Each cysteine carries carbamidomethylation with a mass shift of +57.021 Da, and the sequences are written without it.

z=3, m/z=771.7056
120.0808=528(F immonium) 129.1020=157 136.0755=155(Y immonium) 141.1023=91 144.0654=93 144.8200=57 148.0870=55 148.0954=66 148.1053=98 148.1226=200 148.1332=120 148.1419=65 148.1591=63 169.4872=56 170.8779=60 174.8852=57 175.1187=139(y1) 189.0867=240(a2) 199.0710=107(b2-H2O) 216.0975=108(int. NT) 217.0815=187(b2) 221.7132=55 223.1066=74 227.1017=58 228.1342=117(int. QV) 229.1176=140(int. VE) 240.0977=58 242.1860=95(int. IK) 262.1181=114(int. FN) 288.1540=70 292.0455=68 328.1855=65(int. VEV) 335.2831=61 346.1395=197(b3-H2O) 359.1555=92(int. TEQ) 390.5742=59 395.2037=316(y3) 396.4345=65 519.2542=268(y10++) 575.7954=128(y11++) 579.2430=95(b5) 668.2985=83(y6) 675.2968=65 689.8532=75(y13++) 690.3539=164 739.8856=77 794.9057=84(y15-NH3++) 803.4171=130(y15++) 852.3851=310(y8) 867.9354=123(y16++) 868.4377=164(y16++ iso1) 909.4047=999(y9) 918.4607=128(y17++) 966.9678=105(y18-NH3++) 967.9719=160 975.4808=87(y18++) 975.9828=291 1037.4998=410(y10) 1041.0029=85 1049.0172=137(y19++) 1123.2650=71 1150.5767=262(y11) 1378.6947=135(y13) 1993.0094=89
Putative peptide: DTFNTEQVEVIKGPSGTDYGR
P(correct): 99%
Lower-ranked matches: none in contention
Calculated monoisotopic mass: 2312.0921 Da
Precursor error: +1.3 ppm
Matched intensity: 69%
Bonds covered: 13 of 20
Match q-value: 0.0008
Source protein: Catecholate siderophore receptor Fiu (fiu, Q8X7W7)
Position in protein: 143-163
Organism: Escherichia coli
Precursor neutral mass: 2312.095 Da
Order not shown by the fragments: D1-T2, Q7-V8, E9-V10, P14-S15, G16-D18, Y19-G20

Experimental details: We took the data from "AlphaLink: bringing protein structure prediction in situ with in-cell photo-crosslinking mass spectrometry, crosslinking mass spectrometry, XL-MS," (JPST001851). The sample was obtained from Escherichia coli. Digest: trypsin. Data acquired on Orbitrap Fusion Lumos.